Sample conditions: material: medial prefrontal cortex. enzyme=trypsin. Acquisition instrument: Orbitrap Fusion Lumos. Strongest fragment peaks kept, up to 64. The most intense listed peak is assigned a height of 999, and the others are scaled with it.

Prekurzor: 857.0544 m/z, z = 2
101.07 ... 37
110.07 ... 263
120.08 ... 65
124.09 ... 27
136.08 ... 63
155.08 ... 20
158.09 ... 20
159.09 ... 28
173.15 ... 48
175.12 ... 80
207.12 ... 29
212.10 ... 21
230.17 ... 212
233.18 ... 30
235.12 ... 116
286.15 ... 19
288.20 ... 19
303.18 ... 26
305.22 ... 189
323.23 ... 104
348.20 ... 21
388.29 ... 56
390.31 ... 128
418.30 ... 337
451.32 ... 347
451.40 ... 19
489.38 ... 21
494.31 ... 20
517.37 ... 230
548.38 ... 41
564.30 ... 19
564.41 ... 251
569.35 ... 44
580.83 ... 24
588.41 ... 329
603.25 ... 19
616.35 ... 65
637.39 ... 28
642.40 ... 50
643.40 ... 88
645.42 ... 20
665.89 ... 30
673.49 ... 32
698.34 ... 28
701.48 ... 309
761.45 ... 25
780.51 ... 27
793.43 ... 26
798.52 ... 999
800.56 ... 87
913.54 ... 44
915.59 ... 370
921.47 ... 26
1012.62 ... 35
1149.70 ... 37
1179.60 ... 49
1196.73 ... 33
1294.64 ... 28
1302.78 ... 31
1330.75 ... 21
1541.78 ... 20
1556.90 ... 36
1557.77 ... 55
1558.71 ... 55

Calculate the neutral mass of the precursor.
That works out to 1712.094 Da: (m/z − 1.00728) × 2.

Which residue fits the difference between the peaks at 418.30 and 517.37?
The interval measures 99.07 and matches valine (V), residue mass 99.07.

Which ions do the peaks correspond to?
451.32  y1+ +K[TMTpro]
564.41  y2+ +I
798.52  y4+ +PH
913.54  y5+ +D
1012.62  y6+ +V
1196.73  y8+ +AI
418.30  b1+ +[TMTpro]-L
517.37  b2+ +V
588.41  b3+ +A
800.56  b5+ +IV
915.59  b6+ +D
1149.70  b8+ +PH
780.51  y4-H2O+
390.31  a1+
489.38  a2+
207.12  internal PH-CO
235.12  internal PH
348.20  internal PHI
110.07  H immonium
305.22  intact tag

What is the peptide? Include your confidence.
[TMTpro]-LVAIVDPHIK[TMTpro]
Conf.: 99%
Close rivals: nothing close

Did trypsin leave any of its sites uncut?
Zero.

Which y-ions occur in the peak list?
y1, y2, y4, y5, y6 and y8.

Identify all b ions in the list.
b1, b2, b3, b5, b6 and b8.

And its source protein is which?
Neutral alpha-glucosidase AB (Ganab, Q8BHN3), residues 463 to 472.